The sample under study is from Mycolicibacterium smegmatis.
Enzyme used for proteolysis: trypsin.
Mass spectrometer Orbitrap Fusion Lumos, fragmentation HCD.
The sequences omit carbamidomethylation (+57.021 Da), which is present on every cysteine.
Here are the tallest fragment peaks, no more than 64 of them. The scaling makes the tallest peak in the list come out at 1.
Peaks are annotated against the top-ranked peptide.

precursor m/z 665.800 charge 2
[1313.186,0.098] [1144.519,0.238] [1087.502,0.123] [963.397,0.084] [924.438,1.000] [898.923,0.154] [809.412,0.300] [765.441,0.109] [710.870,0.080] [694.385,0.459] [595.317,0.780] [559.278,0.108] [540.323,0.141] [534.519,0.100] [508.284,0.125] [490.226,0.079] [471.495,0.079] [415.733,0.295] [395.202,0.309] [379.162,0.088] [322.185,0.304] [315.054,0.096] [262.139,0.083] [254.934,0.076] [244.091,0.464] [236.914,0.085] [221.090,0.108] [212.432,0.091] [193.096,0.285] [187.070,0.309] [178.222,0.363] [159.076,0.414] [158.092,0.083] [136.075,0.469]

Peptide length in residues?
Peptide length = 12 residues.

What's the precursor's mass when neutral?
Computed: 1329.585 Da. Method: (m/z − 1.00728) × 2.

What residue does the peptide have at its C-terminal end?
It is arginine (R).

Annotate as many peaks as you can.
m/z 395.20: y3
m/z 508.28: y4
m/z 595.32: y5
m/z 694.39: y6
m/z 809.41: y7
m/z 924.44: y8
m/z 1087.50: y9
m/z 1144.52: y10
m/z 187.07: b2
m/z 244.09: b3
m/z 158.09: y1-NH3
m/z 159.08: a2
m/z 193.10: GY-CO internal
m/z 221.09: GY internal
m/z 136.08: Y immonium

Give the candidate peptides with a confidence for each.
1) DAGYDDVSIGYR (0.99)